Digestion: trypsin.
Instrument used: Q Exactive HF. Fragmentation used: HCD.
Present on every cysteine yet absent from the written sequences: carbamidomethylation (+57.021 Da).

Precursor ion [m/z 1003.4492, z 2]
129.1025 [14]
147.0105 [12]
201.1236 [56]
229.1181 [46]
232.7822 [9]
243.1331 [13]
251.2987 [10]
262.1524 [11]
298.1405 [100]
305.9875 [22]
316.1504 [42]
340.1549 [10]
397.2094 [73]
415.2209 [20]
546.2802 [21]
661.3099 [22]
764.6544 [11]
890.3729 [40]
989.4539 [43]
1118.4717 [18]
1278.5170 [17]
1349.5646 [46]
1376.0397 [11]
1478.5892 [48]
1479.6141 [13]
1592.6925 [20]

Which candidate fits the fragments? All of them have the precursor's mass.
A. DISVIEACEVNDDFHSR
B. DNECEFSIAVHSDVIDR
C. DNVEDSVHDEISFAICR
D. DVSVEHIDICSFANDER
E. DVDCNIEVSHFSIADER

A
A count of matched b and y ions gives 12 for A, 0 for B, 0 for C, 0 for D and 0 for E.

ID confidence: 99%
Peak annotations:
201.1236  a2
229.1181  b2
243.1331  internal IE
262.1524  y2
298.1405  b3-H2O
316.1504  b3
397.2094  b4-H2O
415.2209  b4
546.2802  y4
661.3099  y5
890.3729  y7
989.4539  y8
1118.4717  y9
1278.5170  y10
1349.5646  y11
1478.5892  y12